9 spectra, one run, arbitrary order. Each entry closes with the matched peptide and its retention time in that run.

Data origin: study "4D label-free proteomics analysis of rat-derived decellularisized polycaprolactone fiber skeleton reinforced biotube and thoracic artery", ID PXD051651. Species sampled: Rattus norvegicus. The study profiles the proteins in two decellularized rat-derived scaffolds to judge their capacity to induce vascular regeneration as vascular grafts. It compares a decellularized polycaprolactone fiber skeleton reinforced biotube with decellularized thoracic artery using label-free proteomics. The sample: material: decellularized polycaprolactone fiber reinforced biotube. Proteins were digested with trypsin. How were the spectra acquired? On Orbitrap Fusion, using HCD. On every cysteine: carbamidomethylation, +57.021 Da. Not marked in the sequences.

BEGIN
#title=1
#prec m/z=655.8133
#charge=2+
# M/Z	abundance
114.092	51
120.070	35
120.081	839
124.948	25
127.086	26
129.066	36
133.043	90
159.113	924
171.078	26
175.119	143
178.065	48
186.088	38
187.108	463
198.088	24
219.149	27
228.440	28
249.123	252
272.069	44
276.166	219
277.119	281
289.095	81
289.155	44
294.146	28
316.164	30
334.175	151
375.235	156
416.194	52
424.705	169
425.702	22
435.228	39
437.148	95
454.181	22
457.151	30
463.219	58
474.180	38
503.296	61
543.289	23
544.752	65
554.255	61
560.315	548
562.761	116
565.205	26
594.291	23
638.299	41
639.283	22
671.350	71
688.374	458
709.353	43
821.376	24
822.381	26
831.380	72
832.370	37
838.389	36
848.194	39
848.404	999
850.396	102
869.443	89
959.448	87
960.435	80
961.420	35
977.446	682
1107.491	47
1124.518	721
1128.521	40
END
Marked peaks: 120.081 (imm. F) | 133.043 (imm. C(cam)) | 159.113 (a2) | 175.119 (y1) | 186.088 (internal QG) | 187.108 (b2) | 249.123 (internal FE-CO) | 276.166 (y2) | 277.119 (internal FE) | 289.095 (internal CQ) | 316.164 (b3-H2O) | 334.175 (b3) | 375.235 (y3) | 416.194 (y7-NH3^2+) | 424.705 (y7^2+) | 437.148 (internal FEC) | 463.219 (b4) | 474.180 (internal CQGQ) | 503.296 (y4) | 543.289 (y5-NH3) | 560.315 (y5) | 562.761 (y9^2+) | 565.205 (internal FECQ) | 671.350 (y6-NH3) | 688.374 (y6) | 831.380 (y7-NH3) | 848.404 (y7) | 977.446 (y8) | 1107.491 (y9-NH3) | 1124.518 (y9)
First choice: SVFECQGQVTR
Confidence in the match: 99%
RT: 19.1 min

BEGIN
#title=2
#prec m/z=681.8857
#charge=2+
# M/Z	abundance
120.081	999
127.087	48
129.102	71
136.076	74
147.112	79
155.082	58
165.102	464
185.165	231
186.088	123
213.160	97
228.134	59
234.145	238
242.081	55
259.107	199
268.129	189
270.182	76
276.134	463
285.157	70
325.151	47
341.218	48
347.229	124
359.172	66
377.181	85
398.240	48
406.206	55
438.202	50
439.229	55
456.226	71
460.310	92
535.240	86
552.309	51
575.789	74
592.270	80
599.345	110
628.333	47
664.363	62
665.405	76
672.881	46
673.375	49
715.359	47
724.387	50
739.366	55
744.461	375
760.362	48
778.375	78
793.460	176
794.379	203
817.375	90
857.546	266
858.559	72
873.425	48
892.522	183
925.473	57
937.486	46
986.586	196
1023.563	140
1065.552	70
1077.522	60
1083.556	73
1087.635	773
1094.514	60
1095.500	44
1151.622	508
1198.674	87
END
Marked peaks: 120.081 (imm. F) | 129.102 (y1-H2O) | 147.112 (y1) | 228.134 (internal NL) | 234.145 (y2) | 259.107 (b2-NH3) | 276.134 (b2) | 285.157 (internal LGN) | 341.218 (internal NLL) | 347.229 (y3) | 359.172 (b3-H2O) | 377.181 (b3) | 398.240 (internal LGNL) | 460.310 (y4) | 599.345 (y11-H2O^2+) | 672.881 (parent-H2O^2+) | 673.375 (parent-NH3^2+) | 744.461 (y7) | 857.546 (y8) | 986.586 (y9) | 1087.635 (y10) | 1198.674 (y11-NH3)
First choice: FQTELGNLLISK
Confidence in the match: 99%
RT: 76.4 min

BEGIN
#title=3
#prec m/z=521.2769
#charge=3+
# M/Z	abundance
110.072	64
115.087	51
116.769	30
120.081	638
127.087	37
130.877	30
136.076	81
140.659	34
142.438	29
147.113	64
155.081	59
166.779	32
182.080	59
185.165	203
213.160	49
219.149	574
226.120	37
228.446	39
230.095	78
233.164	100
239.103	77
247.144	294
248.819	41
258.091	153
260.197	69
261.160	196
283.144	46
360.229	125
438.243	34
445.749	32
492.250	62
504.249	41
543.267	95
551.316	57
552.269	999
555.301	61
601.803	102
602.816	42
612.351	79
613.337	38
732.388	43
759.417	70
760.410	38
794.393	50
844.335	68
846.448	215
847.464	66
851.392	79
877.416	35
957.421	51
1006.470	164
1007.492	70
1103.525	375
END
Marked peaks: 110.072 (imm. H) | 120.081 (imm. F) | 147.113 (y1) | 185.165 (internal LV-CO) | 213.160 (internal LV) | 219.149 (a2) | 230.095 (internal PC-CO) | 233.164 (internal FL-CO) | 247.144 (b2) | 258.091 (internal PC) | 260.197 (y2) | 261.160 (internal FL) | 360.229 (b3) | 543.267 (y9-H2O^2+) | 552.269 (y9^2+) | 601.803 (y10^2+) | 612.351 (y5) | 759.417 (y6) | 846.448 (y7) | 1006.470 (y8) | 1103.525 (y9)
First choice: VFLVPCSFSQHLK
Confidence in the match: 99%
RT: 66.9 min

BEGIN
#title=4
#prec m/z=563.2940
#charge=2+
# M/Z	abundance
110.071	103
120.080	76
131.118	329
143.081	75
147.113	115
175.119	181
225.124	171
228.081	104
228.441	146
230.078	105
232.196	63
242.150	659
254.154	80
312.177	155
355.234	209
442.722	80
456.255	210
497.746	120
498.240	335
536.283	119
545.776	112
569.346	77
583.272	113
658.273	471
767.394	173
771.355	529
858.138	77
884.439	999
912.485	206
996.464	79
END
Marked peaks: 110.071 (imm. H) | 175.119 (y1) | 225.124 (b2-NH3) | 242.150 (b2) | 312.177 (y2) | 355.234 (b3) | 442.722 (y7^2+) | 497.746 (y8-H2O^2+) | 498.240 (y4) | 658.273 (y5) | 771.355 (y6) | 884.439 (y7)
First choice: LQLLCGEHR
Confidence in the match: 99%
RT: 20.5 min

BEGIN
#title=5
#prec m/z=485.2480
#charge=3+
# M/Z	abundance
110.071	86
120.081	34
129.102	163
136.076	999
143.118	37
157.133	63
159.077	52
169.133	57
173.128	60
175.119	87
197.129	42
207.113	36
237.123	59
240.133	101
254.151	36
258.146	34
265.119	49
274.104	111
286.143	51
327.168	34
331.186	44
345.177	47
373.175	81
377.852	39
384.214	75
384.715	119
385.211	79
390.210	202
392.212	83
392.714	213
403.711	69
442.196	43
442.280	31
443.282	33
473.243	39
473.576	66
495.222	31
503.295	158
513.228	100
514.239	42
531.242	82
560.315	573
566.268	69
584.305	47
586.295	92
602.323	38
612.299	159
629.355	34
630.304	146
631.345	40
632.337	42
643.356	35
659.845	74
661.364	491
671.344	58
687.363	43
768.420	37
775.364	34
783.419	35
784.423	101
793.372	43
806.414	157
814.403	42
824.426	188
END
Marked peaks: 136.076 (imm. Y) | 159.077 (internal TG) | 175.119 (y1) | 237.123 (internal YT-CO) | 240.133 (b2-H2O) | 258.146 (b2) | 265.119 (internal YT) | 274.104 (internal SDA) | 327.168 (b3-H2O) | 331.186 (y6^2+) | 345.177 (b3) | 373.175 (internal SDAV) | 390.210 (y3) | 403.711 (y7-H2O^2+) | 442.196 (b4-H2O) | 503.295 (y4) | 513.228 (b5-H2O) | 531.242 (b5) | 560.315 (y5) | 612.299 (b6-H2O) | 630.304 (b6) | 643.356 (y6-H2O) | 661.364 (y6) | 775.364 (b7-H2O) | 793.372 (b7) | 806.414 (y7-H2O) | 824.426 (y7)
First choice: EKSDAVYTGLNTR
Confidence in the match: 99%
RT: 14.9 min

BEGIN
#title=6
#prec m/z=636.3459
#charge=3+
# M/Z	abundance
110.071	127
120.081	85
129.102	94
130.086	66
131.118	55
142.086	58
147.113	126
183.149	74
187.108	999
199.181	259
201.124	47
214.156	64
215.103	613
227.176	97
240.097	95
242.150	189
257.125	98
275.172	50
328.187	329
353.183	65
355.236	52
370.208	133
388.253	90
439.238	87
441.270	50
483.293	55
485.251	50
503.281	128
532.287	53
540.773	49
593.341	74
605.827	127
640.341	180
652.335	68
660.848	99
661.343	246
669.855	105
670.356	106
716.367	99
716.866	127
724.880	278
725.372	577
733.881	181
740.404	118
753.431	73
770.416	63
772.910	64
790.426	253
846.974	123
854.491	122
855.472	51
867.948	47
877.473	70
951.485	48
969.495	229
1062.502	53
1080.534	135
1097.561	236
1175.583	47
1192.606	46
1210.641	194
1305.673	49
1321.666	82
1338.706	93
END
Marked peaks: 110.071 (imm. H) | 129.102 (y1-H2O) | 130.086 (y1-NH3) | 147.113 (y1) | 187.108 (a2) | 199.181 (internal II-CO) | 214.156 (internal IQ-CO) | 215.103 (b2) | 227.176 (internal II) | 242.150 (internal IQ) | 257.125 (internal QQ) | 275.172 (y2) | 328.187 (b3) | 355.236 (internal IIQ) | 370.208 (internal IQQ) | 388.253 (y3) | 441.270 (b4) | 483.293 (internal IIQQ) | 485.251 (y8^2+) | 503.281 (y4) | 540.773 (y9-NH3^2+) | 605.827 (y10^2+) | 640.341 (y5) | 660.848 (y11-H2O^2+) | 661.343 (y11-NH3^2+) | 669.855 (y11^2+) | 670.356 (y11^2+ M+1) | 724.880 (y12-H2O^2+) | 725.372 (y12-NH3^2+) | 733.881 (y12^2+) | 753.431 (y6) | 790.426 (y13^2+) | 846.974 (y14^2+) | 951.485 (y8-H2O) | 969.495 (y8) | 1080.534 (y9-NH3) | 1097.561 (y9) | 1210.641 (y10) | 1321.666 (y11-NH3) | 1338.706 (y11)
First choice: DVIIQQLQDTLHDLQK
Confidence in the match: 99%
RT: 85.4 min

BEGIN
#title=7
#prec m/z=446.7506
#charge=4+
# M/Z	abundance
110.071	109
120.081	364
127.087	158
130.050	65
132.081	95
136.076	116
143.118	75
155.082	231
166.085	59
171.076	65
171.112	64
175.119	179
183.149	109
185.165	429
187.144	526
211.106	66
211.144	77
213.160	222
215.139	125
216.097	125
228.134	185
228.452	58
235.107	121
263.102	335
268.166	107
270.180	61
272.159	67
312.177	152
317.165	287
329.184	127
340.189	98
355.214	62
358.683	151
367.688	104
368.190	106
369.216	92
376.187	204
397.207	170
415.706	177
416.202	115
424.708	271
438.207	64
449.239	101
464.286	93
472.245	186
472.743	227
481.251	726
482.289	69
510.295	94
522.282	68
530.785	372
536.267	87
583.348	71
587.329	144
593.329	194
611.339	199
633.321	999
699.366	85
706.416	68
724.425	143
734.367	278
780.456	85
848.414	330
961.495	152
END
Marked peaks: 110.071 (imm. H) | 127.087 (internal GP-CO) | 143.118 (internal LG-CO) | 155.082 (internal GP) | 171.112 (internal LG) | 175.119 (y1) | 183.149 (internal PL-CO) | 185.165 (internal LV-CO) | 187.144 (a2) | 211.144 (internal PL) | 213.160 (internal LV) | 215.139 (b2) | 216.097 (internal NT) | 228.134 (internal LN) | 268.166 (internal LGP) | 272.159 (b3) | 312.177 (y2) | 317.165 (y5^2+) | 329.184 (internal LNT) | 340.189 (internal PLE) | 358.683 (y6-H2O^2+) | 367.688 (y6^2+) | 369.216 (b4) | 397.207 (internal GPLE) | 415.706 (y7-H2O^2+) | 416.202 (y7-NH3^2+) | 424.708 (y7^2+) | 449.239 (y3) | 464.286 (b5-H2O) | 472.245 (y8-H2O^2+) | 472.743 (y8-NH3^2+) | 481.251 (y8^2+) | 482.289 (b5) | 530.785 (y9^2+) | 536.267 (y4) | 583.348 (a6) | 587.329 (y10^2+) | 593.329 (b6-H2O) | 611.339 (b6) | 633.321 (y5) | 706.416 (b7-H2O) | 724.425 (b7) | 734.367 (y6) | 848.414 (y7) | 961.495 (y8)
First choice: TLGPLELVLNTPSHHR
Confidence in the match: 99%
RT: 72.4 min

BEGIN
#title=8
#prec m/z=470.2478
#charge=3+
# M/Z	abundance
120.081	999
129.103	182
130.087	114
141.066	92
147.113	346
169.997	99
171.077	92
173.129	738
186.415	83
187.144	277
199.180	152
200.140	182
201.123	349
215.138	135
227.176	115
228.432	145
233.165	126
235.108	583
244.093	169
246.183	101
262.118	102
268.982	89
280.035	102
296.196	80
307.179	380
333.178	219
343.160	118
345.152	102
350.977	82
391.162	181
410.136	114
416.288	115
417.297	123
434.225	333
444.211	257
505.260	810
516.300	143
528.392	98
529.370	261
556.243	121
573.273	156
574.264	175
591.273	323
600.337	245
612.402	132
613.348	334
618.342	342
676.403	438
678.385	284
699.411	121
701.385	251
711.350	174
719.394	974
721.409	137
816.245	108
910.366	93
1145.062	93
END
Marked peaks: 120.081 (imm. F) | 129.103 (y1-H2O) | 130.087 (y1-NH3) | 147.113 (y1) | 173.129 (a2) | 187.144 (internal TL-CO) | 201.123 (b2) | 215.138 (internal TL) | 244.093 (internal EN) | 262.118 (internal NF) | 333.178 (y3) | 343.160 (internal VEN) | 391.162 (internal ENF) | 434.225 (y4) | 444.211 (b4) | 505.260 (y5) | 573.273 (b5-H2O) | 591.273 (b5) | 600.337 (y6-H2O) | 618.342 (y6) | 701.385 (y7-H2O) | 719.394 (y7)
First choice: TVENFVTLATGEK
Confidence in the match: 99%
RT: 61.4 min

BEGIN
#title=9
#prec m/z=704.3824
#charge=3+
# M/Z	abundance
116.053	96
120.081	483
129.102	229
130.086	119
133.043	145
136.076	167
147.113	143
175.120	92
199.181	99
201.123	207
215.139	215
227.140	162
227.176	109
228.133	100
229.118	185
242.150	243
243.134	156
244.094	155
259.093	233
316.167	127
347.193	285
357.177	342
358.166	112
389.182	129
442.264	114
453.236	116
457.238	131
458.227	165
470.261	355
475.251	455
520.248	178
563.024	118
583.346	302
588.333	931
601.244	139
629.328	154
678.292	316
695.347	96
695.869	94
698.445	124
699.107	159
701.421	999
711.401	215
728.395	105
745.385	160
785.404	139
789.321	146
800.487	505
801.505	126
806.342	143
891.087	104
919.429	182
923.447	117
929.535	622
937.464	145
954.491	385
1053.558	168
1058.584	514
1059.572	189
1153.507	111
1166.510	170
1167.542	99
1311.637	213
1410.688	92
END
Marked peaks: 129.102 (y1-H2O) | 130.086 (y1-NH3) | 147.113 (y1) | 199.181 (internal LL-CO) | 201.123 (internal EV-CO) | 215.139 (a2) | 227.176 (internal LL) | 228.133 (internal NL) | 229.118 (internal EV) | 242.150 (internal LQ) | 243.134 (b2) | 244.094 (internal EN) | 259.093 (internal EE) | 347.193 (y3) | 357.177 (b3) | 442.264 (a4) | 453.236 (b4-NH3) | 457.238 (y4-H2O) | 458.227 (y4-NH3) | 470.261 (b4) | 475.251 (y4) | 583.346 (b5) | 588.333 (y5) | 701.421 (y6) | 711.401 (b6) | 800.487 (y7) | 929.535 (y8) | 937.464 (b9-NH3) | 954.491 (b9) | 1053.558 (b10) | 1058.584 (y9) | 1311.637 (b12)
First choice: LENLLQGGEVEEVILQAEK
Confidence in the match: 99%
RT: 86.4 min